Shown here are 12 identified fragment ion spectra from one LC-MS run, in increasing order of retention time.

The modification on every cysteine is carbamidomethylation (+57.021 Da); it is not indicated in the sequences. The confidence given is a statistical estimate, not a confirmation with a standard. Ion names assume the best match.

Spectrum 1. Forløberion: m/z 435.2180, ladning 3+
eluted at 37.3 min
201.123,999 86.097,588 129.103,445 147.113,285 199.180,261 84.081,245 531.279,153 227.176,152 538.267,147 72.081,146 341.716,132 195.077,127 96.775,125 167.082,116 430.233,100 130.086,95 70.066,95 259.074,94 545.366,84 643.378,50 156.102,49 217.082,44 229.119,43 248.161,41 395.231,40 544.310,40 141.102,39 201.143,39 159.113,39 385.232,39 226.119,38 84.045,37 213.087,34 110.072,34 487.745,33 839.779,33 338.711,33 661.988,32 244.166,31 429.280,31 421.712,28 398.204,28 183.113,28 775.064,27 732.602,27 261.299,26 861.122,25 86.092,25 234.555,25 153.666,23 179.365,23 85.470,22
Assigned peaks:
* 147.113 = y1 +K
* 531.279 = y5
* 430.233 = y8^2 +KAE
* 487.745 = y9^2 +D
* 538.267 = y10^2 +T
* 229.119 = b2 +DI
* 129.103 = y1-H2O
* 130.086 = y1-NH3
* 201.123 = a2
* 217.082 = int(TD)
* 70.066 = immonium P
* 84.045 = immonium E-H2O
* 84.081 = immonium K-NH3
* 86.097 = immonium L/I
Candidate sequences:
1. DITDKAEPTGEK [strong]
Cleavages seen: 5 of 11 | Residues whose order the peaks leave open: D1-I2, K5-E7, P8-E11

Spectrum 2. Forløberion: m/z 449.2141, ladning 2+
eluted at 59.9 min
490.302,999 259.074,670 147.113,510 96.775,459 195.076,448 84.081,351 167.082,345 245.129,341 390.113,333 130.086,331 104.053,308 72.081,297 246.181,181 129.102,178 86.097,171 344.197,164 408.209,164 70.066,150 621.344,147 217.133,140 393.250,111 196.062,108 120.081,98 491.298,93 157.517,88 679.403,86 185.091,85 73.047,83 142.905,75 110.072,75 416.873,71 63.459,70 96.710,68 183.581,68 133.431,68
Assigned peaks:
* 147.113 = y1 +K
* 246.181 = y2 +V
* 393.250 = y3 +F
* 490.302 = y4 +P
* 621.344 = y5 +M
* 129.102 = y1-H2O
* 130.086 = y1-NH3
* 259.074 = b2-H2O
* 390.113 = b3-H2O
* 217.133 = int(PF-CO)
* 245.129 = int(PF)
* 344.197 = int(PFV)
* 70.066 = immonium P
* 72.081 = immonium V
* 84.081 = immonium K-NH3
* 104.053 = immonium M
* 120.081 = immonium F
Candidate sequences:
1. EM[Oxidation]MPFVK [very strong]
Cleavages seen: 5 of 6 | Residues whose order the peaks leave open: E1-M2

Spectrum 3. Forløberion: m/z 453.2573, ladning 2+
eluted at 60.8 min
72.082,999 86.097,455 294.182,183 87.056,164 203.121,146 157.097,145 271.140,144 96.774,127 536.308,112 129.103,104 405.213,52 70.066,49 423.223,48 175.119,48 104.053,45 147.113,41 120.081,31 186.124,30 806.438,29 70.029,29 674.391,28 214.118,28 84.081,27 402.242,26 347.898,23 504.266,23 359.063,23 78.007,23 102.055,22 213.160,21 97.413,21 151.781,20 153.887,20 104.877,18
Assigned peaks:
* 147.113 = y1 +K
* 294.182 = y2 +F
* 423.223 = y3 +E
* 536.308 = y4 +I
* 806.438 = y7 +GNV
* 157.097 = b2 +VG
* 271.140 = b3 +N
* 405.213 = y3-H2O
* 129.103 = a2
* 186.124 = int(NV-CO)
* 213.160 = int(VI)
* 214.118 = int(NV)
* 72.082 = immonium V
* 84.081 = immonium K-NH3
* 86.097 = immonium L/I
* 87.056 = immonium N
* 102.055 = immonium E
* 120.081 = immonium F
Candidate sequences:
1. VGNVIEFK [very strong]
Cleavages seen: 7 of 7 | Residues whose order the peaks leave open: none

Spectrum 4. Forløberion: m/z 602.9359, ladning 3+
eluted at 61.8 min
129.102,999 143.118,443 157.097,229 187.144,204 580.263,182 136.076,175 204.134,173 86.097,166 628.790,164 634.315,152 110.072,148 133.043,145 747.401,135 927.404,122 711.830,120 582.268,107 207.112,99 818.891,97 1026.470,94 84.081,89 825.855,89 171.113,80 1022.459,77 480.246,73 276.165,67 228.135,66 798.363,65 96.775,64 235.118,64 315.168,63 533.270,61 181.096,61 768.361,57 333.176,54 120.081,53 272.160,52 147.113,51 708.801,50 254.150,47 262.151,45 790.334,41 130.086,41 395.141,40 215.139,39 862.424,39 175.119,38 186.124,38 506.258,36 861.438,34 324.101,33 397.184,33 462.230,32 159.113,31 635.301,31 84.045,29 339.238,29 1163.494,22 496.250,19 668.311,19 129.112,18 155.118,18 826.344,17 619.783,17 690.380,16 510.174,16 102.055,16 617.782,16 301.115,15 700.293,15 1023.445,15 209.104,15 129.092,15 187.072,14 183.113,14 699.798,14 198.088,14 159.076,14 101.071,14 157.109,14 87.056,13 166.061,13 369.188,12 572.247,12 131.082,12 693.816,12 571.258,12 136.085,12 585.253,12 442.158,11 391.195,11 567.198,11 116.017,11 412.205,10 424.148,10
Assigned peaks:
* 147.113 = y1 +K
* 204.134 = y2 +G
* 333.176 = y3 +E
* 480.246 = y4 +F
* 690.380 = y6 +PL
* 747.401 = y7 +G
* 862.424 = y8 +D
* 1022.459 = y9 +C
* 580.263 = y10^2 +H
* 628.790 = y11^2 +P
* 708.801 = y12^2 +C
* 790.334 = y13^2 +Y
* 825.855 = y14^2 +A
* 157.097 = b2 +GV
* 228.135 = b3 +A
* 391.195 = b4 +Y
* 130.086 = y1-NH3
* 186.124 = y2-H2O
* 315.168 = y3-H2O
* 462.230 = y4-H2O
* 571.258 = y10-H2O^2
* 619.783 = y11-H2O^2
* 699.798 = y12-H2O^2
* 700.293 = y12-NH3^2
* 129.102 = a2
* 159.076 = int(EG-CO)
* 187.072 = int(EG)
* 235.118 = int(PH)
* 324.101 = int(YC)
* 395.141 = int(AYC)
* 510.174 = int(PHCD)
* 567.198 = int(PHCDG)
* 84.045 = immonium E-H2O
* 84.081 = immonium K-NH3
* 86.097 = immonium L/I
* 102.055 = immonium E
* 110.072 = immonium H
* 120.081 = immonium F
* 133.043 = immonium C(cam)
* 136.076 = immonium Y
Candidate sequences:
1. GVAYCPHCDGPLFEGK [very strong]
Cleavages seen: 13 of 15 | Residues whose order the peaks leave open: G1-V2, P11-L12
Probably mixed in: GITISTAHVEYETETR (3+), giving b2 171.113, y1 175.119, b3 272.160, y2 276.165, y4 506.258, y5 635.301, y6 798.363, y7 927.404, y8 1026.470

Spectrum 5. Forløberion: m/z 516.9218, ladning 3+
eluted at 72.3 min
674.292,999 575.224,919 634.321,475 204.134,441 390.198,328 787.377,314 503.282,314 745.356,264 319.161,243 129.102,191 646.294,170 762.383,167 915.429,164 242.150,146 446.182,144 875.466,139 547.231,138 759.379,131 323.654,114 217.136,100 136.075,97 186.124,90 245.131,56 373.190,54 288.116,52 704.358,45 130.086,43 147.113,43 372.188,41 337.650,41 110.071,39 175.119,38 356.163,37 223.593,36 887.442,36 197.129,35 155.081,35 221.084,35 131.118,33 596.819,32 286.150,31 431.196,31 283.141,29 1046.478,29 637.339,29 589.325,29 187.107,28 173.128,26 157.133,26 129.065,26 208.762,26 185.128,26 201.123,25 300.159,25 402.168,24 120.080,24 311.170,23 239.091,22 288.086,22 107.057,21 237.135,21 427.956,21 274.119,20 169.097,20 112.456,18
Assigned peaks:
* 147.113 = y1 +K
* 204.134 = y2 +G
* 319.161 = y3 +D
* 390.198 = y4 +A
* 503.282 = y5 +L
* 634.321 = y6 +M
* 762.383 = y7 +Q
* 875.466 = y8 +L
* 286.150 = b2 +RE
* 446.182 = b3 +C
* 223.593 = b3^2
* 575.224 = b4 +E
* 288.116 = b4^2
* 674.292 = b5 +V
* 337.650 = b5^2
* 787.377 = b6 +L
* 915.429 = b7 +Q
* 1046.478 = b8 +M
* 129.102 = y1-H2O
* 130.086 = y1-NH3
* 186.124 = y2-H2O
* 187.107 = y2-NH3
* 372.188 = y4-H2O
* 745.356 = y7-NH3
* 547.231 = a4
* 646.294 = a5
* 759.379 = a6
* 887.442 = a7
* 157.133 = int(LA-CO)
* 185.128 = int(LA)
* 217.136 = int(ML-CO)
* 242.150 = int(LQ)
* 245.131 = int(ML)
* 373.190 = int(LQM)
* 431.196 = int(MLAD)
Candidate sequences:
1. RECEVLQMLADGK [very strong]
Cleavages seen: 11 of 12 | Residues whose order the peaks leave open: R1-E2

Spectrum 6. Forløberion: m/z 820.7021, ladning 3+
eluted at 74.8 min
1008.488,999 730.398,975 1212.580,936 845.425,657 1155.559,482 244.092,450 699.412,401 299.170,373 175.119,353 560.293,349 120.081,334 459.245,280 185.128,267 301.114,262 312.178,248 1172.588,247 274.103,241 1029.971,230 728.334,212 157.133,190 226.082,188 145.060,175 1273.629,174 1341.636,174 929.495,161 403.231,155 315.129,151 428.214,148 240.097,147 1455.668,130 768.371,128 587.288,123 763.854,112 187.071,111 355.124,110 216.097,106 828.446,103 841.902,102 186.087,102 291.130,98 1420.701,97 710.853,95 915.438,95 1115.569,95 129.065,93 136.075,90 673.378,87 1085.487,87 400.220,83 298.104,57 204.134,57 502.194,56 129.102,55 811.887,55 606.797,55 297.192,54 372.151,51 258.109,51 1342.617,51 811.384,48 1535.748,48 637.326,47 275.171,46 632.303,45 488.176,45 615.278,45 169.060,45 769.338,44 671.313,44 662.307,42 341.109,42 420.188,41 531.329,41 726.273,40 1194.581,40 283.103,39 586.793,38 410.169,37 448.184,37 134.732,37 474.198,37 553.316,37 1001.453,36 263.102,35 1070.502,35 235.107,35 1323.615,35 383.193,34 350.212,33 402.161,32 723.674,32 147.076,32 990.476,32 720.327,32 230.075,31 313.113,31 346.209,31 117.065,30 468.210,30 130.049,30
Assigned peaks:
* 204.134 = y2 +GK
* 275.171 = y3 +A
* 346.209 = y4 +A
* 403.231 = y5 +G
* 531.329 = y6 +K
* 699.412 = y8 +PA
* 350.212 = y8^2
* 828.446 = y9 +E
* 929.495 = y10 +T
* 1115.569 = y12 +GE
* 1172.588 = y13 +G
* 586.793 = y13^2
* 1273.629 = y14 +T
* 637.326 = y14^2
* 1420.701 = y15 +F
* 710.853 = y15^2
* 1535.748 = y16 +D
* 768.371 = y16^2
* 841.902 = y17^2 +F
* 915.438 = y18^2 +F
* 1001.453 = y20^2 +GD
* 1029.971 = y21^2 +G
* 145.060 = b2 +SG
* 274.103 = b3 +E
* 402.161 = b4 +Q
* 129.102 = y1-H2O
* 1155.559 = y13-NH3
* 1085.487 = y22-NH3^2
* 117.065 = a2
* 216.097 = int(TGG)
* 226.082 = int(GGE-H2O)
* 230.075 = int(GGD)
* 244.092 = int(GGE)
* 297.192 = int(PAK)
* 315.129 = int(GEQ)
* 372.151 = int(GEQG)
* 410.169 = int(DFF)
* 120.081 = immonium F
Candidate sequences:
1. SGEQGGDFFDFTGGETEPAKGAAGK [very strong]
Cleavages seen: 19 of 24 | Residues whose order the peaks leave open: S1-G2, G6-D7, G14-E15, P18-A19, G24-K25
Probably mixed in: LANEGFYDGLTFHR (2+), giving y1 175.119, b2 185.128, b3 299.170, y2 312.178, b4 428.214, y3 459.245, y4 560.293, b6 632.303, y5 673.378, y6 730.398, y7 845.425, y8 1008.488, y10 1212.580, y12 1455.668

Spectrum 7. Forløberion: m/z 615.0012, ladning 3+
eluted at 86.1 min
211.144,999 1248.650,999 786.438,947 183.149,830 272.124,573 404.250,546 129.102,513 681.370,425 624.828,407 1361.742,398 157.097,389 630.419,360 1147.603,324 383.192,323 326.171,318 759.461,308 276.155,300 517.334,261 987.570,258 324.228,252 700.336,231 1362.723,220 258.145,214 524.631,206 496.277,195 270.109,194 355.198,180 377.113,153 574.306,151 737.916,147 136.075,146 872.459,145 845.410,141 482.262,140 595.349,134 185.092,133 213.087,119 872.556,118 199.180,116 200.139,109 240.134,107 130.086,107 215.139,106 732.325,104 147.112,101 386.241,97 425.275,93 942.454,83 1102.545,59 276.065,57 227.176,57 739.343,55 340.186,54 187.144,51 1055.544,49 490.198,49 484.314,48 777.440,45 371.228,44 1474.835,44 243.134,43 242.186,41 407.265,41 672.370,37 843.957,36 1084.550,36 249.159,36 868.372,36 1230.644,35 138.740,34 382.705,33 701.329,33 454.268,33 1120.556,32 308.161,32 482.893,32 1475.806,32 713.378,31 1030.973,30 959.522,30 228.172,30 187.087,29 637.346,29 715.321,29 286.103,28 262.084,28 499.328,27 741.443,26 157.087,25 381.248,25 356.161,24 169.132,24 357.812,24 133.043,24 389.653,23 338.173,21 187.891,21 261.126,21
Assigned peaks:
* 147.112 = y1 +K
* 276.155 = y2 +E
* 404.250 = y3 +K
* 517.334 = y4 +I
* 630.419 = y5 +L
* 759.461 = y6 +E
* 872.556 = y7 +L
* 987.570 = y8 +D
* 1147.603 = y9 +C
* 574.306 = y9^2
* 1248.650 = y10 +T
* 624.828 = y10^2
* 1361.742 = y11 +I
* 681.370 = y11^2
* 1474.835 = y12 +L
* 737.916 = y12^2
* 786.438 = y13^2 +P
* 524.631 = y13^3
* 843.957 = y14^2 +D
* 872.459 = y15^2 +G
* 157.097 = b2 +VG
* 272.124 = b3 +D
* 482.262 = b5 +PL
* 595.349 = b6 +I
* 130.086 = y1-NH3
* 258.145 = y2-H2O
* 386.241 = y3-H2O
* 499.328 = y4-H2O
* 741.443 = y6-H2O
* 371.228 = y6-H2O^2
* 1230.644 = y10-H2O
* 672.370 = y11-H2O^2
* 777.440 = y13-H2O^2
* 129.102 = a2
* 454.268 = a5
* 183.149 = int(PL-CO)
* 185.092 = int(DP-CO)
* 187.144 = int(IT-CO)
* 199.180 = int(LI-CO)
* 211.144 = int(PL)
* 213.087 = int(DP)
* 215.139 = int(IT)
* 227.176 = int(LI)
* 242.186 = int(IK)
* 243.134 = int(LE)
* 262.084 = int(TC)
* 270.109 = int(GDP)
* 276.065 = int(CD)
* 324.228 = int(PLI)
* 326.171 = int(DPL)
* 377.113 = int(TCD)
* 383.192 = int(GDPL)
* 425.275 = int(PLIT)
* 484.314 = int(ELIK)
* 490.198 = int(ITCD)
* 700.336 = int(PLITCD)
* 133.043 = immonium C(cam)
Candidate sequences:
1. VGDPLITCDLELIKEK [very strong]
Cleavages seen: 15 of 15 | Residues whose order the peaks leave open: none

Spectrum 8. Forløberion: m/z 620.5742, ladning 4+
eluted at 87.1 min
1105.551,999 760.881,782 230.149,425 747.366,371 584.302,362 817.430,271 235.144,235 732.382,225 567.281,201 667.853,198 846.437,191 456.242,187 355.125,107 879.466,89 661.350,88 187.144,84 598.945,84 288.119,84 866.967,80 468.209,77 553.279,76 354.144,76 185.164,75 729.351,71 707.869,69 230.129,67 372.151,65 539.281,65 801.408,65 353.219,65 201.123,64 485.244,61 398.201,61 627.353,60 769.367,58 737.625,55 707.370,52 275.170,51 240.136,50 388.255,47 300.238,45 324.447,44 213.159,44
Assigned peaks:
* 275.170 = y2 +QK
* 388.255 = y3 +L
* 661.350 = y6 +GSE
* 732.382 = y7 +A
* 879.466 = y8 +F
* 1105.551 = y10 +PE
* 553.279 = y10^2
* 667.853 = y12^2 +TK
* 760.881 = y14^2 +GE
* 817.430 = y15^2 +I
* 866.967 = y16^2 +V
* 372.151 = b4
* 485.244 = b5 +L
* 584.302 = b6 +V
* 747.366 = b7 +Y
* 846.437 = b8 +V
* 354.144 = b4-H2O
* 355.125 = b4-NH3
* 468.209 = b5-NH3
* 567.281 = b6-NH3
* 729.351 = b7-H2O
* 185.164 = int(LV-CO)
* 213.159 = int(LV)
* 230.149 = int(TK)
* 288.119 = int(GET)
* 456.242 = int(ETKP)
Candidate sequences:
1. QAGDLVYVIGETKPEFAGSELQK [very strong]
Cleavages seen: 13 of 22 | Residues whose order the peaks leave open: Q1-D4, G10-E11, T12-K13, P14-E15, G18-E20, Q22-K23

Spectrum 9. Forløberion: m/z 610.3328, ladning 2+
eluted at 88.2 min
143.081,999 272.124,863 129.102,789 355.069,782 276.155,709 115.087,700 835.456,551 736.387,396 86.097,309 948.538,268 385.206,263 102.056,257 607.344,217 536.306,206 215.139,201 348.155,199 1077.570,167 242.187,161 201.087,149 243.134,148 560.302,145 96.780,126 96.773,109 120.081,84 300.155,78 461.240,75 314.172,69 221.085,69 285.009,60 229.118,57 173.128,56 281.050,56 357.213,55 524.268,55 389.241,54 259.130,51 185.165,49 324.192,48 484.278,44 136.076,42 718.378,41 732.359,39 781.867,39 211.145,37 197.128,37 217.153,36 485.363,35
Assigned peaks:
* 276.155 = y2 +KE
* 389.241 = y3 +I
* 536.306 = y4 +F
* 607.344 = y5 +A
* 736.387 = y6 +E
* 835.456 = y7 +V
* 948.538 = y8 +L
* 143.081 = b2 +AA
* 272.124 = b3 +E
* 385.206 = b4 +L
* 484.278 = b5 +V
* 259.130 = y2-NH3
* 718.378 = y6-H2O
* 115.087 = a2
* 357.213 = a4
* 201.087 = int(AE)
* 215.139 = int(EL-CO)
* 229.118 = int(VE)
* 242.187 = int(IK)
* 243.134 = int(EL)
* 300.155 = int(VEA)
* 314.172 = int(AEL)
* 348.155 = int(EAF)
* 461.240 = int(EAFI)
* 86.097 = immonium L/I
* 102.056 = immonium E
* 120.081 = immonium F
Candidate sequences:
1. AAELVEAFIKE [very strong]
Cleavages seen: 8 of 10 | Residues whose order the peaks leave open: K10-E11

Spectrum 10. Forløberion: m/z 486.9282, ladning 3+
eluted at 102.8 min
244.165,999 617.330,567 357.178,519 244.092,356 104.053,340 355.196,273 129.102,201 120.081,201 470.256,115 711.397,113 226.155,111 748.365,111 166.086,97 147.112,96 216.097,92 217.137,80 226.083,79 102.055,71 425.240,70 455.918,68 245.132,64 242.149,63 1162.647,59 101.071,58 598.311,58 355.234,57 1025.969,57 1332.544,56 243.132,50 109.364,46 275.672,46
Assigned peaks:
* 147.112 = y1 +K
* 244.165 = y2 +P
* 617.330 = y5 +MIE
* 748.365 = y6 +M
* 244.092 = b2 +NE
* 357.178 = b3 +I
* 470.256 = b4 +L
* 598.311 = b5 +Q
* 711.397 = b6 +L
* 129.102 = y1-H2O
* 226.155 = y2-H2O
* 355.196 = y3-H2O
* 226.083 = b2-H2O
* 216.097 = a2
* 217.137 = int(LM-CO)
* 242.149 = int(LQ)
* 243.132 = int(EI)
* 245.132 = int(LM)
* 355.234 = int(ILQ)
* 101.071 = immonium Q
* 102.055 = immonium E
* 104.053 = immonium M
Candidate sequences:
1. NEILQLMMIEPK [very strong]
Cleavages seen: 8 of 11 | Residues whose order the peaks leave open: N1-E2, M8-E10

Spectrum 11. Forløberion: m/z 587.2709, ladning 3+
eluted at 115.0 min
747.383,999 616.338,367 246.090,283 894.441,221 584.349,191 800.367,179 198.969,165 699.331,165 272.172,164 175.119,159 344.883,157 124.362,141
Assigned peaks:
* 175.119 = y1 +R
* 616.338 = y5
* 747.383 = y6 +M
* 894.441 = y7 +F
* 246.090 = b2 +MN
Candidate sequences:
1. MNMDFNLFMNDIVR [strong]
Cleavages seen: 5 of 13 | Residues whose order the peaks leave open: M1-N2, M3-L7, N10-V13

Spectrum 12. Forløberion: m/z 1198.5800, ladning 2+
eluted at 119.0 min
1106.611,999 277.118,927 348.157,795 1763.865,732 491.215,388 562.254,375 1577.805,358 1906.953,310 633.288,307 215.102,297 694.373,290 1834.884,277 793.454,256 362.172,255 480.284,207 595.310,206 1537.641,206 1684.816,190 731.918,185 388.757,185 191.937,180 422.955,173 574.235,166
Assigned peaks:
* 480.284 = y4
* 595.310 = y5 +D
* 694.373 = y6 +V
* 793.454 = y7 +V
* 1106.611 = y10 +ALE
* 1577.805 = y14
* 1763.865 = y16 +GE
* 1834.884 = y17 +A
* 215.102 = b2 +DV
* 362.172 = b3 +F
* 491.215 = b4 +E
* 562.254 = b5 +A
* 633.288 = b6 +A
* 277.118 = int(FE)
* 348.157 = int(FEA)
Candidate sequences:
1. DVFEAAGENDEIALEVVDYVAK [very strong]
Cleavages seen: 11 of 21 | Residues whose order the peaks leave open: D1-V2, G7-E8, N9-I12, A13-E15, Y19-K22

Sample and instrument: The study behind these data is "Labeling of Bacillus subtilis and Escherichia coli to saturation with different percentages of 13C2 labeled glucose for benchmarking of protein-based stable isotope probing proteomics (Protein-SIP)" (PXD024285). Organisms in this study: Escherichia coli and Bacillus subtilis subsp. subtilis 6051-HGW. Experimental condition: strain: ATCC 6051; material: cells; medium: Bacillus minimal medium with glucose; treatment: glucose-2-13C labeling; dose: 0% 13C2 glucose (natural abundance). Proteolytic enzyme: trypsin. Setup: Q Exactive Plus, HCD.